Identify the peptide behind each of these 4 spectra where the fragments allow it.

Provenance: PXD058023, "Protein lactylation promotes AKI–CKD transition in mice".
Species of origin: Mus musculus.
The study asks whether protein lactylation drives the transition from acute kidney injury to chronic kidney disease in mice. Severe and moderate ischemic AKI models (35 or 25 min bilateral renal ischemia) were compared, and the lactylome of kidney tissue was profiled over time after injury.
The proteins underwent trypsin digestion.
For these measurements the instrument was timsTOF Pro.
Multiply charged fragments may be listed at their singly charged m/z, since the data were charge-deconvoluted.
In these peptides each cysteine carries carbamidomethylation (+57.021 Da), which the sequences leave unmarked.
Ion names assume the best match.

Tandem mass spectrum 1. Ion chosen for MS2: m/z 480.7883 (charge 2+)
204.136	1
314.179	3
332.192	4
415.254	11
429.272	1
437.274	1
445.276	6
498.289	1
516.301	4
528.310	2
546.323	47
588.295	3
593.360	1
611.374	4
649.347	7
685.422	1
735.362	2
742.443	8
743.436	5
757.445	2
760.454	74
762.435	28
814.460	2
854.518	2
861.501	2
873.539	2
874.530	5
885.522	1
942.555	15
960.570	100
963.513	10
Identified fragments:
y2 +GK 204.136
y3 +Q 332.192
y4 +I 445.276
y5 +T 546.323
y6 +K(hib) 760.454
y7 +L 873.539
y7²⁺ 437.274
b3 +SLK(hib) 415.254
b4 +T 516.301
b6 +IQ 757.445
b7 +G 814.460
y3-H2O 314.179
y5-H2O 528.310
y6-H2O 742.443
b4-H2O 498.289
b5-H2O 611.374
prec 960.570
int. LK(hib)T 429.272
Peptide: SLK(hib)TIQGK 90%
Modifications: hydroxyisobutyrylation on K3
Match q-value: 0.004
Taxon: Mus musculus
Measured neutral mass: 959.562 Da

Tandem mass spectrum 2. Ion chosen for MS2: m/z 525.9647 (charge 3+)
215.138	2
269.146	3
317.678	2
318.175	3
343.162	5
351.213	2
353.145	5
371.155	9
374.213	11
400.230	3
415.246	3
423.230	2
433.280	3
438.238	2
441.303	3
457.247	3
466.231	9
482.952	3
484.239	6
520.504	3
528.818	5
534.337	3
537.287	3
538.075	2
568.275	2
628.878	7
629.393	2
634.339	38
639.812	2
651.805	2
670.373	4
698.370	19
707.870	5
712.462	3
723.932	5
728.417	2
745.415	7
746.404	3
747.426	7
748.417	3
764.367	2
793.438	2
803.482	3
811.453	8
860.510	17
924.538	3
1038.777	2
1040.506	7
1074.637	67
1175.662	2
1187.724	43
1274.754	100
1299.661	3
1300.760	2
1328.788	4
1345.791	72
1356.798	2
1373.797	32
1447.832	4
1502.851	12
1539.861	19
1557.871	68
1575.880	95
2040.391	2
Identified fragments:
y3 +QPR 400.230
y4 +H 537.287
y4²⁺ 269.146
y5 +P 634.339
y5²⁺ 317.678
y6 +L 747.426
y6²⁺ 374.213
y7 +L 860.510
y8 +K(hib) 1074.637
y9 +L 1187.724
y10 +S 1274.754
y11 +A 1345.791
y12²⁺ +T 723.932
y12³⁺ 482.952
y10-H2O²⁺ 628.878
b4-H2O 371.155
b5-H2O 484.239
b6-H2O 698.370
b7-H2O 811.453
b8-H2O 924.538
prec 1575.880
int. LK(hib)L 441.303
Peptide: ETASLK(hib)LLPHQPR 90%
Modifications: hydroxyisobutyrylation on K6
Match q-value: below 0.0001
Taxon: Mus musculus
Measured neutral mass: 1574.872 Da

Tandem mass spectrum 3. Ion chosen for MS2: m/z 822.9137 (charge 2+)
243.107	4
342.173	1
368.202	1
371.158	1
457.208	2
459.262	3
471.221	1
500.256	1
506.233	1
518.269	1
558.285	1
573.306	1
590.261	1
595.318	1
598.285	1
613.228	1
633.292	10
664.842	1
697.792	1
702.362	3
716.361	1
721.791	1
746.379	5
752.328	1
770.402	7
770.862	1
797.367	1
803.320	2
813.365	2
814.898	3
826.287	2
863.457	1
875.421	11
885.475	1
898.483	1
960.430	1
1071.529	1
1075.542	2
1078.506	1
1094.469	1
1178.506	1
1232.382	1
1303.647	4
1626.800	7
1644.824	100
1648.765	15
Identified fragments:
y4 518.269
y5 +D 633.292
y6 +L 746.379
y7 +E 875.421
y8 +K(lac) 1075.542
y10 +DL 1303.647
b2 +NQ 243.107
b3 +V 342.173
b4 +D 457.208
b6 +LK(lac) 770.402
y4-H2O 500.256
prec 1644.824
Peptide: NQVDLK(lac)ELDQSQR 75%
Measured neutral mass: 1643.813 Da

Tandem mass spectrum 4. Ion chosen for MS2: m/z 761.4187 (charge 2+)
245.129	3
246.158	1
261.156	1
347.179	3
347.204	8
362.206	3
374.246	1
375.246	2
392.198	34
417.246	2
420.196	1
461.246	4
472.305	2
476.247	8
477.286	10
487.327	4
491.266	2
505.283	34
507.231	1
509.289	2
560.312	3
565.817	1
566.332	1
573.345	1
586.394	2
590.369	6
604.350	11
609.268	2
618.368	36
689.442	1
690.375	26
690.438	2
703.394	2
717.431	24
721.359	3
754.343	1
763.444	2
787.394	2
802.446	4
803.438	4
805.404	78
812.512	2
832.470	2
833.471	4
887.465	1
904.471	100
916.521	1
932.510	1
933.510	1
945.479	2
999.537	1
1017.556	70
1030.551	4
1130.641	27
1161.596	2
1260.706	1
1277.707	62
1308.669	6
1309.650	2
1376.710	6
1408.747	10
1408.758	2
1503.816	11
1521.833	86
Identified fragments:
y2 +AR 246.158
y3 +T 347.204
y4 +E 476.247
y5 +K(hib) 690.375
y6 +D 805.404
y7 +V 904.471
y8 +L 1017.556
y8²⁺ 509.289
y9 +L 1130.641
y9²⁺ 565.817
y10 +F 1277.707
y11 +M 1408.747
b2 +IM 245.129
b3 +F 392.198
b4 +L 505.283
b5 +L 618.368
b6 +V 717.431
b7 +D 832.470
y6-H2O 787.394
y8-H2O 999.537
a4 477.286
a5 590.369
a6 689.442
prec 1521.833
int. FLL 374.246
Peptide: IMFLLVDK(hib)ETAR 90%
Modifications: hydroxyisobutyrylation on K8
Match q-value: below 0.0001
Taxon: Mus musculus
Measured neutral mass: 1520.823 Da